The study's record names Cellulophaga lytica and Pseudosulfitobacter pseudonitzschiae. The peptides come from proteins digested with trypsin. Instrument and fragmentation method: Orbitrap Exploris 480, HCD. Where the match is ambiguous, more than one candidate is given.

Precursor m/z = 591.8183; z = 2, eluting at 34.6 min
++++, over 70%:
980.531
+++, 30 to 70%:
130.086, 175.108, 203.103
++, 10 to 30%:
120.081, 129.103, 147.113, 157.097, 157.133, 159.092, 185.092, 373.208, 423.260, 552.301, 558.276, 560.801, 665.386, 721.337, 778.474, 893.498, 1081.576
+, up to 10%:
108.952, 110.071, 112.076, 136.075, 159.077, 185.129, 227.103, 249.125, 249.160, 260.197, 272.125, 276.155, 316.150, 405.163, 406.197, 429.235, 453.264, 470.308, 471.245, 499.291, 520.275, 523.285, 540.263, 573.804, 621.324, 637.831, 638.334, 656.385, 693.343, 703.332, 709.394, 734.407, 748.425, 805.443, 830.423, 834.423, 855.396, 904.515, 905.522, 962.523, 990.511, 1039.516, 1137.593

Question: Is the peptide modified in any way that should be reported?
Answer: No, none.

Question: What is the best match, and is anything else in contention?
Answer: TTSDLLEYIK - near certain, 99%

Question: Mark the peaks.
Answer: 147.113 is y1 | 260.197 is y2 | 423.260 is y3 | 552.301 is y4 | 665.386 is y5 | 778.474 is y6 | 893.498 is y7 | 980.531 is y8 | 1081.576 is y9 | 203.103 is b2 | 405.163 is b4 | 129.103 is y1-H2O | 130.086 is y1-NH3 | 962.523 is y8-H2O | 185.092 is b2-H2O | 272.125 is b3-H2O | 175.108 is a2 | 316.150 is SDL internal | 406.197 is LEY internal | 429.235 is SDLL internal | 471.245 is DLLE internal | 136.075 is Y immonium
Probable co-eluting peptide: LAWQHFNAAITFPEK [z=3] - 185.129 is b2 | 276.155 is y2 | 373.208 is y3 | 520.275 is y4 | 621.324 is y5 | 734.407 is y6 | 805.443 is y7 | 1039.516 is b9 | 1137.593 is y10